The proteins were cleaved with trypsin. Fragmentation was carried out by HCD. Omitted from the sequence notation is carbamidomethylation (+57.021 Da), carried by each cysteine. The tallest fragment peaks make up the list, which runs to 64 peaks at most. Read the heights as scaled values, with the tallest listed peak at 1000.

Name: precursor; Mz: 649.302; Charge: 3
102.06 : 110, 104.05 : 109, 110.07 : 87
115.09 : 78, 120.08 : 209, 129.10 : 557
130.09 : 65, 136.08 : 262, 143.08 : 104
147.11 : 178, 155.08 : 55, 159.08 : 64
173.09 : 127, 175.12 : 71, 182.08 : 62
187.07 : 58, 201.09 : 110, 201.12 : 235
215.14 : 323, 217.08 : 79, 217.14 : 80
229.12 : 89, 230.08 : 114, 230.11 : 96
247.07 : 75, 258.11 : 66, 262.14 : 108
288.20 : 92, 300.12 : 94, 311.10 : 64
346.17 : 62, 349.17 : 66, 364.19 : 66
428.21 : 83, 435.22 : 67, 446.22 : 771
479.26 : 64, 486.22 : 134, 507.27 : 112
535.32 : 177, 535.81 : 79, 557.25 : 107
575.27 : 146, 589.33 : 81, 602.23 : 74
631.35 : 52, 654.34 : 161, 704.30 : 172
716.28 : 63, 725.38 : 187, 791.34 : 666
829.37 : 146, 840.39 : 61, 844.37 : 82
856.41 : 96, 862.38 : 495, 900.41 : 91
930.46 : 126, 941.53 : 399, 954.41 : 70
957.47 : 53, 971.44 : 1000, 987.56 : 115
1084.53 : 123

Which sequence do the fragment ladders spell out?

For precursor m/z 649.302 and charge 3+: neutral mass 1944.884 Da.

Series: y; read from: C-terminus; start: water plus a proton (19.018):
y1 147.11: +128.09 = K
y2 262.14: +115.03 = D
y3 349.17: +87.03 = S
y4 446.22: +97.05 = P
y5 575.27: +129.05 = E
y6 704.30: +129.03 = E
y7 791.34: +87.04 = S
y8 862.38: +71.04 = A
Going from the last y ion to the whole peptide (MH+): 1083.51 = a gap, left open

b ladder as read from the N-terminus, with a proton (1.007) as the base:
b2 143.08: +142.07 = maybe A + A
b? 507.27: +364.19 = a gap, left open
b? 654.34: +147.07 = F
b? 725.38: +71.04 = A
b? 856.41: +131.03 = M
b? 971.44: +115.03 = D
b? 1084.53: +113.09 = L/I

Putting the steps together: [142.07][364.19]FAMDLASEEPSDK. This is not a full sequence. Any L could be I.

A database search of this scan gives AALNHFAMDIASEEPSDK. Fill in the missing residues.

- AA: calculated 142.074, observed 142.07
- LNH: calculated 364.186, observed 364.19
The peptide's calculated mass is 1944.889 Da.

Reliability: confident
Peak identities:
y1 147.11
y2 262.14
y3 349.17
y4 446.22
y5 575.27
y6 704.30
y7 791.34
y8 862.38
b2 143.08
b5 507.27
b6 654.34
b7 725.38
b8 856.41
b9 971.44
b9++ 486.22
b10 1084.53
b17++ 900.41
y1-H2O 129.10
y1-NH3 130.09
y4-H2O 428.21
y5-H2O 557.25
y8-H2O 844.37
b9-NH3 954.41
a2 115.09
AS internal 159.08
DI-CO internal 201.12
SE internal 217.08
DI internal 229.12
MD internal 247.07
PSD internal 300.12
imm(E) 102.06
imm(M) 104.05
imm(H) 110.07
imm(F) 120.08